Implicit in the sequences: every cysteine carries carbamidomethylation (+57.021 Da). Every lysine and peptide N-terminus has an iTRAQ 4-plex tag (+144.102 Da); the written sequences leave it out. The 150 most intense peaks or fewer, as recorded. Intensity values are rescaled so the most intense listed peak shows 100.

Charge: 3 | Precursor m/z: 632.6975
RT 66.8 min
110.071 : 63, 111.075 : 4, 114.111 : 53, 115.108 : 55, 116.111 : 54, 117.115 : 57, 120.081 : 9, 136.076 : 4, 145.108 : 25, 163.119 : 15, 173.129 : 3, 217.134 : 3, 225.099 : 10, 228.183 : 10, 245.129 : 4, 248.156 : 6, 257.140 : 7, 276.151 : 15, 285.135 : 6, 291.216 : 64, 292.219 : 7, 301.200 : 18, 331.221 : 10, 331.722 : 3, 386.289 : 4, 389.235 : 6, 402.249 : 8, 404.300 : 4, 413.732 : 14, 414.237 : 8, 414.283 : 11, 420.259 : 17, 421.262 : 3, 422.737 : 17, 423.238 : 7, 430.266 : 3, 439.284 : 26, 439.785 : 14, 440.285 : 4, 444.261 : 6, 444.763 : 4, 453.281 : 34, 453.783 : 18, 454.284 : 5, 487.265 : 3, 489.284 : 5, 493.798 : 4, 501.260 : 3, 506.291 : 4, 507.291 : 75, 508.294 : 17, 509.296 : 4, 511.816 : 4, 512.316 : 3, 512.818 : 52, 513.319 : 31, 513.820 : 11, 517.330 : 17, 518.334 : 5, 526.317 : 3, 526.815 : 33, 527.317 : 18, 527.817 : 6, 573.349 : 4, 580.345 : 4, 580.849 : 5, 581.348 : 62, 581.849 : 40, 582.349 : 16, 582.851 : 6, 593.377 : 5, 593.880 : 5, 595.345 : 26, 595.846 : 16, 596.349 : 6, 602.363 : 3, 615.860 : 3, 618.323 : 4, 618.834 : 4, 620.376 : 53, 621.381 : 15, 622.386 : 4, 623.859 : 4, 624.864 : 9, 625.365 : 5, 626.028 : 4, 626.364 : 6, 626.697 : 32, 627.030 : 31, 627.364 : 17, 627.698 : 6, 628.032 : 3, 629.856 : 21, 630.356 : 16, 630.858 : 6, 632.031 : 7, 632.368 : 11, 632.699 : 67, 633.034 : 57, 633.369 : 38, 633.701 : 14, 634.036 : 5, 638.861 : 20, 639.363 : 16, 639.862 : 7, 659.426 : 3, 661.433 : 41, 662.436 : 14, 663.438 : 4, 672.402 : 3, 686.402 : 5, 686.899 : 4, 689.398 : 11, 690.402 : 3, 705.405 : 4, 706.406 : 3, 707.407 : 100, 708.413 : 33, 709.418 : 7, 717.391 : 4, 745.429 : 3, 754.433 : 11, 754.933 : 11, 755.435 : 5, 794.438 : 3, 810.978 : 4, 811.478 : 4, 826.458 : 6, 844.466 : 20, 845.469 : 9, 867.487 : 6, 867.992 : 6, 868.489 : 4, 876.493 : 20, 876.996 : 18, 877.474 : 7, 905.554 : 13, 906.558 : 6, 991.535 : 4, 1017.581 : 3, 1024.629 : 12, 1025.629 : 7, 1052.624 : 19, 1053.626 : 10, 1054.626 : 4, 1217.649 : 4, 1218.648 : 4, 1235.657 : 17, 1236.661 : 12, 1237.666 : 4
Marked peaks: Imm-H = 110.071, Imm-H iso1 = 111.075, tag reporter = 114.111, tag reporter = 115.108, tag reporter = 116.111, tag reporter = 117.115, Imm-F = 120.081, intact tag = 145.108, PF-CO internal = 217.134, HS internal = 225.099, PF internal = 245.129, a(1) = 248.156, FH-CO internal = 257.140, b(1) = 276.151, FH internal = 285.135, y(1) = 291.216, y(1) iso1 = 292.219, b(3) 2+ = 331.221, b(3) 2+ iso1 = 331.722, IK internal = 386.289, b(2) = 389.235, y(2)-H2O = 402.249, y(6)-H2O 2+ = 413.732, y(6)-H2O 2+ iso1 = 414.237, y(2) = 420.259, y(2) iso1 = 421.262, y(6) 2+ = 422.737, y(6) 2+ iso1 = 423.238, b(5) 2+ = 453.281, b(5) 2+ iso1 = 453.783, b(5) 2+ iso2 = 454.284, y(7)-H2O 2+ = 487.265, y(3)-H2O = 489.284, y(3) = 507.291, y(3) iso1 = 508.294, y(3) iso2 = 509.296, KPF internal = 517.330, KPF internal iso1 = 518.334, b(6) 2+ = 526.815, b(6) 2+ iso1 = 527.317, b(6) 2+ iso2 = 527.817, b(7) 2+ = 595.345, b(7) 2+ iso1 = 595.846, b(7) 2+ iso2 = 596.349, y(4)-H2O = 602.363, y(4) = 620.376, y(4) iso1 = 621.381, y(4) iso2 = 622.386, prec-H2O 3+ = 626.697, prec-H2O 3+ iso1 = 627.030, prec-H2O 3+ iso2 = 627.364, prec-H2O 3+ iso3 = 627.698, b(8)-H2O 2+ = 629.856, b(8)-H2O 2+ iso1 = 630.356, b(8)-H2O 2+ iso2 = 630.858, prec 3+ = 632.699, prec 3+ iso1 = 633.034, prec 3+ iso2 = 633.369, prec 3+ iso3 = 633.701, b(8) 2+ = 638.861, b(8) 2+ iso1 = 639.363, b(8) 2+ iso2 = 639.862, b(3) = 661.433, b(3) iso1 = 662.436, b(3) iso2 = 663.438, b(9)-H2O 2+ = 686.402, b(9)-H2O 2+ iso1 = 686.899, y(5)-H2O = 689.398, y(5)-H2O iso1 = 690.402, y(5) = 707.407, y(5) iso1 = 708.413, y(5) iso2 = 709.418, y(10)-H2O 2+ = 745.429, y(10) 2+ = 754.433, y(10) 2+ iso1 = 754.933, y(10) 2+ iso2 = 755.435, b(11)-H2O 2+ = 794.438, y(11) 2+ = 810.978, y(11) 2+ iso1 = 811.478, y(6)-H2O = 826.458, y(6) = 844.466, y(6) iso1 = 845.469, b(5) = 905.554, b(5) iso1 = 906.558, y(7) = 991.535, a(6) = 1024.629, a(6) iso1 = 1025.629, b(6) = 1052.624, b(6) iso1 = 1053.626, b(6) iso2 = 1054.626, y(9)-H2O = 1217.649, y(9)-H2O iso1 = 1218.648, y(9) = 1235.657, y(9) iso1 = 1236.661, y(9) iso2 = 1237.666
Shortlist: {"MIKPFFHSLSEK": "99%"}
Monoisotopic mass: 1895.0704 Da
Precursor error: +0.1 ppm
Explained intensity: 76%
Cleavages seen: 10 of 11
Species: Homo sapiens
Measured neutral mass: 1895.071 Da

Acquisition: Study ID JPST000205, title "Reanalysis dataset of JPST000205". The origin of the sample is Homo sapiens. The peptides result from digestion with trypsin. Which instrument? LTQ Orbitrap Velos.